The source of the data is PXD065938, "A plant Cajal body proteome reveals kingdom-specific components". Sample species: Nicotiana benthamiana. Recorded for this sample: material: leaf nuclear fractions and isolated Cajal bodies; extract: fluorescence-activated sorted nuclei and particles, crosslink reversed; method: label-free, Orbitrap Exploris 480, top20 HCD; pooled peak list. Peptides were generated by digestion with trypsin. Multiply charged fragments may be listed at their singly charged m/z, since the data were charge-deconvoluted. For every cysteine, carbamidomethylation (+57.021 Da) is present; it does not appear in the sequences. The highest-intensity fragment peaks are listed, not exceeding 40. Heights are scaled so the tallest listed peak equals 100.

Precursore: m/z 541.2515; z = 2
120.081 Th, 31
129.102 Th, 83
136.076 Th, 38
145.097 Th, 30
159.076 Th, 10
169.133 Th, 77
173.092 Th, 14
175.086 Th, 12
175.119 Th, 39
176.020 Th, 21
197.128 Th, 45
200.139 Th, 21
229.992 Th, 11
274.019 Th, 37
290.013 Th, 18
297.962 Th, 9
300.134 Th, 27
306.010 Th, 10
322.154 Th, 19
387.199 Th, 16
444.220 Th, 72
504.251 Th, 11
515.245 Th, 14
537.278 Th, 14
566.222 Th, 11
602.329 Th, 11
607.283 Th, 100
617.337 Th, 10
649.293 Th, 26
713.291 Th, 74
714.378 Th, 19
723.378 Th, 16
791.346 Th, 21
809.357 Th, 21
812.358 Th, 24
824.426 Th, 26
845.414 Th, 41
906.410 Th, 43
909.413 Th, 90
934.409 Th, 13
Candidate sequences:
1. TAPVFEDM(ox)R: high
PTMs: oxidation on M8
Theoretical neutral mass: 1080.4910 Da
Precursor error: -2.4 ppm
Intensity explained: 33%
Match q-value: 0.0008
Ion assignments:
909.413,y7
713.291,y5
845.414,y7-64
175.119,y1
120.081,imm F
145.097,a2
649.293,y5-64
812.358,y6
322.154,y2
173.092,b2
566.222,y4